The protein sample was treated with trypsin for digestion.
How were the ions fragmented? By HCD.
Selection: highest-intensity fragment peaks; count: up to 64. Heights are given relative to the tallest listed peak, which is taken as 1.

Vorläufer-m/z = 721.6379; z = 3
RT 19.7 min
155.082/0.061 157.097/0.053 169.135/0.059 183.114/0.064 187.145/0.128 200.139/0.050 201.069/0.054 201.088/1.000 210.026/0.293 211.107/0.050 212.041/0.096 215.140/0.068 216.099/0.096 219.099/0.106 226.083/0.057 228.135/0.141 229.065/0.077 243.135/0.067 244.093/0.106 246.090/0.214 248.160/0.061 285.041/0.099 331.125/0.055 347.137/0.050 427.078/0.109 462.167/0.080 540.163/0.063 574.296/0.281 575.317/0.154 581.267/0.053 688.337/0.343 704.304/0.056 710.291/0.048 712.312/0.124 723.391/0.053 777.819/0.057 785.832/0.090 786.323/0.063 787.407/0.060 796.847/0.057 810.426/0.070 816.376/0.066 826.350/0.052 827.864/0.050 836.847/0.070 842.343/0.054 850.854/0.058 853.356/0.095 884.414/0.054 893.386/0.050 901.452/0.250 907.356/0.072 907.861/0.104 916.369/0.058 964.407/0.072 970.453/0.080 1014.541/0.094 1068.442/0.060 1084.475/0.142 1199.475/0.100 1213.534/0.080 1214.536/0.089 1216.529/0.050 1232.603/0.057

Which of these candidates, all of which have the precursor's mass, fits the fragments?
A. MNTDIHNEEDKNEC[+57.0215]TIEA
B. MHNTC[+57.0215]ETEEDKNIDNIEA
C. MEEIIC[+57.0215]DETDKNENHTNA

MNTDIHNEEDKNEC[+57.0215]TIEA, listed as A. Matched b and y ions per candidate: 9 for A, 2 for B and 0 for C.

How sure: 99%
Peak identities: 219.099 [y2], 246.090 [b2], 347.137 [b3], 462.167 [b4], 712.312 [b6], 826.350 [b7], 1199.475 [b10], 785.832 [b13(2+)], 916.369 [b15(2+)], 201.088 [y2-H2O], 704.304 [y6-H2O], 786.323 [y13-NH3(2+)], 229.065 [b2-NH3], 907.356 [b15-H2O(2+)], 907.861 [b15-NH3(2+)], 964.407 [b16-NH3(2+)], 331.125 [internal NTD]